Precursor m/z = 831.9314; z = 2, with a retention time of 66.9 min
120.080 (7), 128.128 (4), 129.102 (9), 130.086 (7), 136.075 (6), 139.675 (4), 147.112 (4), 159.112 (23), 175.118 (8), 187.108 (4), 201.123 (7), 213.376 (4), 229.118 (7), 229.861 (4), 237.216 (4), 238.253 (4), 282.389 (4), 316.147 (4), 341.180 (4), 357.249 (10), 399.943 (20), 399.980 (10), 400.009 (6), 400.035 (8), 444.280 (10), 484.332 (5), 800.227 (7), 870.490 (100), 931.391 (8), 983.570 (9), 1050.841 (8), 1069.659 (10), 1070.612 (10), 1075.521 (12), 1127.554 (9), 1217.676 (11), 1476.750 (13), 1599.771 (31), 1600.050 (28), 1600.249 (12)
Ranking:
#1 SVDGSFSIPESLSPLK	99%
Modifications: none
Theoretical neutral mass: 1661.8512 Da
Precursor neutral mass: 1661.848 Da
Fragment ions:
870.49 → y8+
159.11 → a2+
1476.75 → y14+
1217.68 → y11+
1070.61 → y10+
357.25 → y3+
444.28 → y4+
129.10 → y1-H2O+
983.57 → y9+
201.12 → internal-SI
120.08 → imm. F
130.09 → y1-NH3+
147.11 → y1+
187.11 → b2+

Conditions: The sample is from Schistosoma mansoni. Conditions of this sample: material: esophageal fragment of adult worm; time: adult, 45 days after mouse infection. enzyme=trypsin. What were the spectra measured on? Q Exactive HF.